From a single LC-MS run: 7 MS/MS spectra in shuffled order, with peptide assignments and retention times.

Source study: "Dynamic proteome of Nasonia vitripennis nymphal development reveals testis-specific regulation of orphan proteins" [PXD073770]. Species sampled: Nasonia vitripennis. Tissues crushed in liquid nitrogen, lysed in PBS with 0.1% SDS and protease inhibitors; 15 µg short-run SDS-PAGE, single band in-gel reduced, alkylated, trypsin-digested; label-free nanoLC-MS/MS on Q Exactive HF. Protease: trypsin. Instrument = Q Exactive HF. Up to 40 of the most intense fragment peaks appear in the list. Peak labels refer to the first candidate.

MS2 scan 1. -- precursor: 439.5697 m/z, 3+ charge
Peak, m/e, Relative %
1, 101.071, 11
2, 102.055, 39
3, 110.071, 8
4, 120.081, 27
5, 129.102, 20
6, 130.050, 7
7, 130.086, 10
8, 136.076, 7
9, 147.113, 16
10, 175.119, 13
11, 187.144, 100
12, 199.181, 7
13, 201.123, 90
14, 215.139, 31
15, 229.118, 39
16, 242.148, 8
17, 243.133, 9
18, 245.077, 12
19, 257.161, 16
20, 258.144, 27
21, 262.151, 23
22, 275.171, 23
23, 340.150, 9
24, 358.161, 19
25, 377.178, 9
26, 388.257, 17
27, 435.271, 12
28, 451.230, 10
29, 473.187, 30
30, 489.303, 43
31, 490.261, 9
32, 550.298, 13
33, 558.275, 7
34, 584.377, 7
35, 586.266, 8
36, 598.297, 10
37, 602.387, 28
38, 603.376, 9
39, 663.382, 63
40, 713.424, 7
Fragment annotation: 101.07 (immonium Q), 102.06 (immonium E), 129.10 (y1-H2O), 130.09 (y1-NH3), 147.11 (y1), 187.14 (int LT-CO), 201.12 (a2), 215.14 (int LT), 229.12 (b2), 242.15 (int IQ), 243.13 (int LE), 245.08 (int ED), 257.16 (y2-H2O), 258.14 (y2-NH3), 275.17 (y2), 340.15 (b3-H2O), 358.16 (b3), 388.26 (y3), 473.19 (b4), 489.30 (y4), 558.28 (a5), 584.38 (y5-H2O), 586.27 (b5), 602.39 (y5), 713.42 (y6-H2O)
Match: DLEDLELTIQK, probability 0.99
tR = 78.2 min

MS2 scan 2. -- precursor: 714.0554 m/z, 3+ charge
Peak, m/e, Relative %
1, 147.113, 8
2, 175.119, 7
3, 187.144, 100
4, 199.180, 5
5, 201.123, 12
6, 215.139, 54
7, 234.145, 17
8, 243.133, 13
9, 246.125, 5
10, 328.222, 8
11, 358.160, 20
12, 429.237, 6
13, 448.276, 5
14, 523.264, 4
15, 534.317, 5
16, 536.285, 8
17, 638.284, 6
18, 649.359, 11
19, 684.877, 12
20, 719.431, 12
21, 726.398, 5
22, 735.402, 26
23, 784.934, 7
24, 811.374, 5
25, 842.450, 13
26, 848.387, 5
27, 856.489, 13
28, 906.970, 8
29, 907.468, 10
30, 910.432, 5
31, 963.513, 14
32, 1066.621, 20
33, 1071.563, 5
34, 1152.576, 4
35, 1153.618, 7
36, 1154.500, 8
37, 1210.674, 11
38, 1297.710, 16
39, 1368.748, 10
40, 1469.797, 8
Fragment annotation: 147.11 (y1), 187.14 (a2), 201.12 (int VT), 215.14 (b2), 234.15 (y2), 243.13 (int LE), 328.22 (b3), 358.16 (int LED), 448.28 (y4), 649.36 (y13++), 684.88 (y14++), 719.43 (y7), 726.40 (y15-H2O++), 735.40 (y15++), 784.93 (y16++), 842.45 (y17++), 856.49 (y8), 906.97 (y18++), 907.47 (y18++ isotope), 963.51 (y19++), 1066.62 (y10), 1210.67 (y12), 1297.71 (y13), 1368.75 (y14), 1469.80 (y15)
Match: TILEDVTASGSPIHGTLTISK, probability 0.99
tR = 69.8 min

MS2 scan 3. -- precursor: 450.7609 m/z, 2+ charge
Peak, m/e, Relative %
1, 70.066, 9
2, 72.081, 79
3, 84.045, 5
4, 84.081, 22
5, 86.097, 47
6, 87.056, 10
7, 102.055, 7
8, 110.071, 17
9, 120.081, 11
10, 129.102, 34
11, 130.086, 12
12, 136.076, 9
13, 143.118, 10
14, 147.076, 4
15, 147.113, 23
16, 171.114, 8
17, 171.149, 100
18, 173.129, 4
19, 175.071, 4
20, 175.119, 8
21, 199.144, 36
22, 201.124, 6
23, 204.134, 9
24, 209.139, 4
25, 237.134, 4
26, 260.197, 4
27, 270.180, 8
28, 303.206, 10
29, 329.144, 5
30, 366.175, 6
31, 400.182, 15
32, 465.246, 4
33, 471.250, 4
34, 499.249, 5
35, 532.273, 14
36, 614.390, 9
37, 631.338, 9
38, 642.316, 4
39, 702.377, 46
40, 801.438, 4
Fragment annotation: 72.08 (immonium V), 84.08 (immonium K-NH3), 87.06 (immonium N), 129.10 (y1-H2O), 130.09 (y1-NH3), 143.12 (int VA-CO), 147.11 (y1), 171.11 (int VA), 171.15 (a2), 199.14 (b2), 204.13 (y2), 270.18 (b3), 303.21 (y3), 329.14 (int VND), 400.18 (int AVND), 532.27 (y5), 631.34 (y6), 702.38 (y7), 801.44 (y8)
Match: VVAVNDVGK, probability 0.99
tR = 23.9 min

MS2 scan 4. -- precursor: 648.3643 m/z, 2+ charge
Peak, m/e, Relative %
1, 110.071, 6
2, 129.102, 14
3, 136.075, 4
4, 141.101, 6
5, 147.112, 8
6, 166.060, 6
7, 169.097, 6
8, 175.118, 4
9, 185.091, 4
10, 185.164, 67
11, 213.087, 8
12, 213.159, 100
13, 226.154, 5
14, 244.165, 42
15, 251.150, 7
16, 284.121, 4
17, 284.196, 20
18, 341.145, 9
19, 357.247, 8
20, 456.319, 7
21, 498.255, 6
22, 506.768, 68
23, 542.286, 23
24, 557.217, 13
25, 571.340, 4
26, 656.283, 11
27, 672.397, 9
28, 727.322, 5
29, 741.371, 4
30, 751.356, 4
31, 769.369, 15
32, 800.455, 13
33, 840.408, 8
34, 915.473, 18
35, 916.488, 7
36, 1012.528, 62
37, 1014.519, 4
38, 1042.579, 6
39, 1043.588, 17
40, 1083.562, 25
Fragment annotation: 129.10 (y1-H2O), 141.10 (int AP-CO), 147.11 (y1), 169.10 (int AP), 185.09 (int PD-CO), 185.16 (a2), 213.09 (int PD), 213.16 (b2), 226.15 (y2-H2O), 244.17 (y2), 284.12 (int APD), 284.20 (b3), 341.15 (int PDQ), 357.25 (y3), 456.32 (y4), 498.26 (y9-NH3++), 506.77 (y9++), 542.29 (y10++), 557.22 (int PDQTD), 571.34 (y5), 656.28 (int PDQTDV), 672.40 (y6), 800.46 (y7), 840.41 (b8), 915.47 (y8), 1012.53 (y9), 1083.56 (y10)
Match: VLAPDQTDVLPK, probability 0.99
tR = 51.7 min

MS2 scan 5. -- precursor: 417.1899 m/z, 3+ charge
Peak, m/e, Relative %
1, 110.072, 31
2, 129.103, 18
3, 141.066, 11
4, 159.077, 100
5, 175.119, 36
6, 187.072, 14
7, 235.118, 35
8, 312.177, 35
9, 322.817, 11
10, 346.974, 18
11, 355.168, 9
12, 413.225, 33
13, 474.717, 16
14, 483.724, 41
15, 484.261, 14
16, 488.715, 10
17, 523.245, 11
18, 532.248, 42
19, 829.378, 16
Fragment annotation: 110.07 (immonium H), 159.08 (a2), 175.12 (y1), 187.07 (b2), 235.12 (int PH), 312.18 (y2), 322.82 (y8+++), 355.17 (y9+++), 413.23 (y3), 474.72 (y8-H2O++), 483.72 (y8++), 484.26 (y4), 523.25 (y9-H2O++), 532.25 (y9++), 829.38 (y7)
Match: DAPHDTEATHR, probability 0.99
tR = 5.2 min

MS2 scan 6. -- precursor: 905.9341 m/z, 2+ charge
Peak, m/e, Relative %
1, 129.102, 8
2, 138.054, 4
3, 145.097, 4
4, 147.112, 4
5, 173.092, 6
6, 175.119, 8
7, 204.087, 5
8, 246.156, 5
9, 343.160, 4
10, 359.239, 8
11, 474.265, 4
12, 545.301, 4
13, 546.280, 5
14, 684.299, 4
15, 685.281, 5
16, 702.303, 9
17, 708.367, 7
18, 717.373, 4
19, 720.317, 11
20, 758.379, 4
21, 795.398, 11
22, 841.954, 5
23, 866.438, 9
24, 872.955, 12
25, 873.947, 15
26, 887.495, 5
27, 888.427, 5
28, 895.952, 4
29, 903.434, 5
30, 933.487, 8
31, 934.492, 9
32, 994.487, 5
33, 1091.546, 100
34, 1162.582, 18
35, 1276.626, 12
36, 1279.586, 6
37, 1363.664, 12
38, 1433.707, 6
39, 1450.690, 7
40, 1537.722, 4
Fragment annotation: 145.10 (a2), 173.09 (b2), 175.12 (y1), 246.16 (y2), 343.16 (b4-H2O), 359.24 (y3), 474.27 (y4), 545.30 (y5), 546.28 (y10++), 702.30 (b8-H2O), 708.37 (y6), 720.32 (b8), 795.40 (y7), 866.44 (y8), 994.49 (y9), 1091.55 (y10), 1162.58 (y11), 1276.63 (y12), 1363.66 (y13), 1450.69 (y14), 1537.72 (y15)
Match: TATSSSNAPQASYADIAR, probability 0.99
tR = 38.9 min

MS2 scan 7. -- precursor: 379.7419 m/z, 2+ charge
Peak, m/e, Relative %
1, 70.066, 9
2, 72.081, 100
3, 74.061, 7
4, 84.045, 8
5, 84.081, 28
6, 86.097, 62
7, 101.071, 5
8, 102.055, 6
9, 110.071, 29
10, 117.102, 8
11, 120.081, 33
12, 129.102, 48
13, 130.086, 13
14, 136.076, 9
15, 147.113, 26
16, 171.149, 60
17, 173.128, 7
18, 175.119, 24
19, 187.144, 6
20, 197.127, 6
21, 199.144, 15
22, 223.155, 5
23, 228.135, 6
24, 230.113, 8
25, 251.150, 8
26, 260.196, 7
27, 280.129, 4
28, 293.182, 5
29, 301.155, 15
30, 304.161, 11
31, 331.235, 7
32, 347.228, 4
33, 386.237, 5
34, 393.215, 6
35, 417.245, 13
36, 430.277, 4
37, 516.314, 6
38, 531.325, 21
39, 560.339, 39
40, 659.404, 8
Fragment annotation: 72.08 (immonium V), 74.06 (immonium T), 84.05 (immonium Q-NH3), 84.08 (immonium K-NH3), 86.10 (immonium L/I), 101.07 (immonium Q), 129.10 (y1-H2O), 130.09 (y1-NH3), 147.11 (y1), 171.15 (a2), 199.14 (b2), 230.11 (int TQ), 260.20 (y2), 331.24 (y3), 560.34 (y5), 659.40 (y6)
Match: VVTQAIK, probability 0.99
tR = 17.9 min